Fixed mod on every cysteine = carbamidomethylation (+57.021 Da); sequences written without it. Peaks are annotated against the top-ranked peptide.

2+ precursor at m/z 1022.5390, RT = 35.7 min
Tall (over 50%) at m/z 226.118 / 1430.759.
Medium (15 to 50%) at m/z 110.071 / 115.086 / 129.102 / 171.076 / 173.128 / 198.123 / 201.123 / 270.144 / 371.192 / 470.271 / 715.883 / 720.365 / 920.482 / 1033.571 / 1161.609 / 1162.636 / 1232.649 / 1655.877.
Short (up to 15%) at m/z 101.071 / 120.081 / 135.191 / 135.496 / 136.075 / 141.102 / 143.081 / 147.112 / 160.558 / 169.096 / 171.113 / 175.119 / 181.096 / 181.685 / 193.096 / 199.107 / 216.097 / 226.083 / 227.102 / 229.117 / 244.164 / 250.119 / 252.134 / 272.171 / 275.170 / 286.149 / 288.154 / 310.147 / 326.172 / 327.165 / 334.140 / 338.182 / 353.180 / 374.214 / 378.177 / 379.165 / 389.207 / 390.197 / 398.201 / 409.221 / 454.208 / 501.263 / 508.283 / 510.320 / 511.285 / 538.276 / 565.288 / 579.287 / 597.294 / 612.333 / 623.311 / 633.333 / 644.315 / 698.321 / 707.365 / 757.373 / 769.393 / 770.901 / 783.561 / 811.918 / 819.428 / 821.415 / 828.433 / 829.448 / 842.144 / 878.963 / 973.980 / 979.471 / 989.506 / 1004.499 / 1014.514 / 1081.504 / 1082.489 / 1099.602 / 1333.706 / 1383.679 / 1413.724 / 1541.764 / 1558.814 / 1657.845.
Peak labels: 175.119 is y1 | 272.171 is y2 | 470.271 is y4 | 633.333 is y5 | 720.365 is y6 | 819.428 is y7 | 920.482 is y8 | 1033.571 is y9 | 1232.649 is y11 | 1333.706 is y12 | 1430.759 is y13 | 715.883 is y13++ | 1558.814 is y14 | 1655.877 is y15 | 828.433 is y15++ | 878.963 is y16++ | 201.123 is b2 | 288.154 is b3 | 508.283 is y9-H2O++ | 1413.724 is y13-NH3 | 707.365 is y13-NH3++ | 770.901 is y14-H2O++ | 270.144 is b3-H2O | 371.192 is b4-H2O | 173.128 is a2 | 171.113 is internal TP-CO | 181.096 is internal TP-H2O | 198.123 is internal PQ-CO | 199.107 is internal TP | 226.118 is internal PQ | 327.165 is internal TPQ | 398.201 is internal QPTA | 511.285 is internal PTAQI | 612.333 is internal PTAQIT | 623.311 is internal PQPTAQ | 101.071 is imm Q | 136.075 is imm Y
Best hit: SLSTPQPTAQITVSYPTPR, 0.99
Molecular formula: C90H146N24O30
Calculated monoisotopic mass: 2043.0637 Da
Share of listed intensity explained: 68%
Bonds covered: 15 of 18
Species: Homo sapiens
Measured neutral mass: 2043.063 Da

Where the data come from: Sampled organism(s): Homo sapiens. Sample details: run type: fraction series; strain: MHCC97H; material: cells; health: hepatocellular carcinoma; method: Q Exactive, data-dependent LC-MS/MS. The data were collected using HCD fragmentation.